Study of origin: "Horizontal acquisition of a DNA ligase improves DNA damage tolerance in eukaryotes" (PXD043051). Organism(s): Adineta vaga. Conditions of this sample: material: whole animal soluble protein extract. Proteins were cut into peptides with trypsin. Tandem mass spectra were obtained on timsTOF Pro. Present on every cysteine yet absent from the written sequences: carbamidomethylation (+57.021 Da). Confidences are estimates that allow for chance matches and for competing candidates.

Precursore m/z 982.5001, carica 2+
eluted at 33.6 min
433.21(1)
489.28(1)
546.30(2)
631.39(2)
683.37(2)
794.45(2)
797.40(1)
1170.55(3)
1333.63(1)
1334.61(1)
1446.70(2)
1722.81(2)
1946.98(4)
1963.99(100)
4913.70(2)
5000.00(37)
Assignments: 489.28 (y4), 546.30 (y5 +G), 683.37 (y6 +H), 1170.55 (y10), 1333.63 (y11 +Y), 1446.70 (y12 +L), 797.40 (y13^2+ +F), 1722.81 (y14 +E), 631.39 (b5), 794.45 (b6 +Y), 1963.99 (precursor)
Peptide matches: {"LKEFLYEQTEHGNISR": "good, 90%"}
PTMs: none
Elemental formula: C87H134N24O28
Mass error: +2.9 ppm
Intensity explained: 72%
Backbone bonds with an ion: 8 of 15
Measured neutral mass: 1962.986 Da
Order not fixed by the main ion series: L1-K2, E7-E10, N13-R16